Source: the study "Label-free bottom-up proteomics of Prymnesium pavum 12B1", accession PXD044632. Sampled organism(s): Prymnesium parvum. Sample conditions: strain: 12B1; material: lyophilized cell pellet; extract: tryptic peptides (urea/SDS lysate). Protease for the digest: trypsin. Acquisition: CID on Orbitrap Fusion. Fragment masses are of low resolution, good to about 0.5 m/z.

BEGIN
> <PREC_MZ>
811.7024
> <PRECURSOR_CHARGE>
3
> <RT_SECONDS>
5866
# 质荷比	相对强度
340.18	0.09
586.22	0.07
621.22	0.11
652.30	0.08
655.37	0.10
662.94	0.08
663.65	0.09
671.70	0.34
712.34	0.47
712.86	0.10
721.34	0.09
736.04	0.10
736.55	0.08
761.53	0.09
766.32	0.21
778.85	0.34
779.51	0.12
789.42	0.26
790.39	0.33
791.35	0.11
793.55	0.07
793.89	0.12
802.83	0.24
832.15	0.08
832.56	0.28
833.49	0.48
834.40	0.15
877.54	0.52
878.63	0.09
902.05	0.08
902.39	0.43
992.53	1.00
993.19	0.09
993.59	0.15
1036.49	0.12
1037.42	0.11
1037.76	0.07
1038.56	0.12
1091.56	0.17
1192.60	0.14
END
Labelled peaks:
* 877.54 = y7
* 992.53 = y8
* 1091.56 = y9
* 1192.60 = y10
* 766.32 = y13^2
* 832.15 = y14^2
* 1036.49 = y18^2
* 902.39 = b8
* 621.22 = b11^2
* 671.70 = b12^2
* 721.34 = b13^2
* 778.85 = b14^2
* 902.05 = y16-H2O^2
* 662.94 = b12-H2O^2
* 712.34 = b13-H2O^2
* 878.63 = y7 iso1
Best hit: DM(+15.99)VHNSAMPEITVDPETFEVR
Estimated probability: 80%
Could also be: DMVHNSAM(+15.99)PEITVDPETFEVR (10%)
These differ only in where the modification sits.
Protein's organism: Prymnesium parvum